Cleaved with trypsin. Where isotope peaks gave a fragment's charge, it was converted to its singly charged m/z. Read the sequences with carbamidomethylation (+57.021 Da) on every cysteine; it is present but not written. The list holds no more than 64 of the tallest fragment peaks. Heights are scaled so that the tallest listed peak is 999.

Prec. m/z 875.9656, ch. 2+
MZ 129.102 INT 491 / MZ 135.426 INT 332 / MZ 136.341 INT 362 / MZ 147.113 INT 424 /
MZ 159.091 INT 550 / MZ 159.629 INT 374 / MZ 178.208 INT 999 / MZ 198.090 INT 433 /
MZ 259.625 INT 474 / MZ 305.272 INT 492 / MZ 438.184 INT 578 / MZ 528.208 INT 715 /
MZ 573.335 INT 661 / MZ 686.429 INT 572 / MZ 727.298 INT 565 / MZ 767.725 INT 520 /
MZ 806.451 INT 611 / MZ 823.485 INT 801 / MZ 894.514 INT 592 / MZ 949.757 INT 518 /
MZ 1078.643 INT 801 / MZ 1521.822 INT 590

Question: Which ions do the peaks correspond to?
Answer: 823.485 -> y7+, 1078.643 -> y10+, 528.208 -> b4-NH3+, 573.335 -> y5+, 806.451 -> y7-NH3+, 894.514 -> y8+, 1521.822 -> y13+, 686.429 -> y6+, 727.298 -> b6-NH3+, 159.091 -> Imm-W, 129.102 -> y1-H2O+, 147.113 -> y1+

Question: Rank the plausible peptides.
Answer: QTWEQALAHINQLAK [very strong, 99%]

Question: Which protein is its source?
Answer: LOW QUALITY PROTEIN: uncharacterized protein LOC126911843 (LOC126911843, A0A9R0F2H8, Spodoptera frugiperda), residues 2492 to 2506; number of other genes with the same peptide: 3.